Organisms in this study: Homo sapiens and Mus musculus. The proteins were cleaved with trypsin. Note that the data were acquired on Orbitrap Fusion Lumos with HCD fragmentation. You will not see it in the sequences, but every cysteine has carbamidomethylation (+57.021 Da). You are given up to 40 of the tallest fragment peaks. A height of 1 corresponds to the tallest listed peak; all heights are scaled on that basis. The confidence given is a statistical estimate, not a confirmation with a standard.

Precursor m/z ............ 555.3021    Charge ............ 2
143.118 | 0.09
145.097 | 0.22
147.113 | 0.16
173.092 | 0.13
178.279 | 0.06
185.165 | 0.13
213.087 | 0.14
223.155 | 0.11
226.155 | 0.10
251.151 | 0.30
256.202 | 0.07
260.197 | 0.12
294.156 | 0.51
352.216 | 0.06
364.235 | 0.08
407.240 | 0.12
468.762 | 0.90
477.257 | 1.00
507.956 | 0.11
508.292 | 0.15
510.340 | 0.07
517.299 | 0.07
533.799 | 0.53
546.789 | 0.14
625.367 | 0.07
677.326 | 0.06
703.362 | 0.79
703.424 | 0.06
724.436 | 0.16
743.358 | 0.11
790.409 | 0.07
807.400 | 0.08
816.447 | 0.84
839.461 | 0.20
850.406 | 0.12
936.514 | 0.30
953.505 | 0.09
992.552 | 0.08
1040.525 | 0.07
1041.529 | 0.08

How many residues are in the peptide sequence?
It contains 9 residues.

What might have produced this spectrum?
(carb)-IHLGEEQLK [good, 85%]

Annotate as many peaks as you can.
477.257 y8^2+ | 816.447 y7 | 703.362 y6 | 294.156 b2 | 251.151 int. HL | 147.113 y1 | 546.789 precursor-NH3^2+ | 850.406 b7 | 260.197 y2 | 407.240 b3 | 223.155 int. HL-CO | 953.505 y8 | 517.299 y4

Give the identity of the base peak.
Peak m/z 477.257 -> y8^2+: the last 8 residues (HLGEEQLK), charge 2+.